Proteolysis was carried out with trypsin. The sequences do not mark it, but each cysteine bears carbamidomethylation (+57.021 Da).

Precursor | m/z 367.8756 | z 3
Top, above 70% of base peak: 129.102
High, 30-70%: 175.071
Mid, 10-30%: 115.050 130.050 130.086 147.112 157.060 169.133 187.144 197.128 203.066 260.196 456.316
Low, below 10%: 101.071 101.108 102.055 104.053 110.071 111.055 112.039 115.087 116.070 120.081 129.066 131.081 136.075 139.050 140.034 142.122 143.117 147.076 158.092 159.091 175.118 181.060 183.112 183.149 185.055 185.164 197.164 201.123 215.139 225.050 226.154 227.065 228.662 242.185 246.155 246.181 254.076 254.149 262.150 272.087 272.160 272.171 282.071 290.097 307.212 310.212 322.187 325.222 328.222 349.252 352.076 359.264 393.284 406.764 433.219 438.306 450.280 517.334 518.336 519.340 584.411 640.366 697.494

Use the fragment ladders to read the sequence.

The precursor's neutral mass is 1100.605 Da, given m/z 367.8756 and charge 3+.

y series, read from the C-terminus, starting from water plus a proton (19.018):
y1 147.112: +128.094 = K
y2 260.196: +113.084 = L/I
y3 359.264: +99.068 = V
y4 456.316: +97.052 = P
y5 584.411: +128.095 = K
y6 697.494: +113.083 = L/I
Taking the last y ion from MH+ leaves 404.12 = residues not identified by this step

Start at 1.007 (a proton) and follow the b series from the N-terminus:
b2 203.066: +202.059 = a gap that could be A + M, or D + S
b3 290.097: +87.031 = S

From b 290.097, y 697.494 and the neutral mass: 115.03 = D

Together the steps give (202.059 Da)SDLKPVLK, with each open stretch written as its mass. Each L may be isoleucine.

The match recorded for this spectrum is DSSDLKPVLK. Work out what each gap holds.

Gap 202.059 -> DS (202.059)
Whole peptide: calculated 1100.608 Da, measured 1100.605.

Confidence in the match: 99%
Explained peaks: y1+ (147.112), y2+ (260.196), y3+ (359.264), y4+ (456.316), y4++ (228.662), y5+ (584.411), y6+ (697.494), y6++ (349.252), y7++ (406.764), y8++ (450.280), b2+ (203.066), b3+ (290.097), y1-H2O+ (129.102), y1-NH3+ (130.086), y2-H2O+ (242.185), y4-H2O+ (438.306), b2-H2O+ (185.055), b3-H2O+ (272.087), a2+ (175.071), PVL internal (310.212), KPV internal (325.222), immonium K (101.108)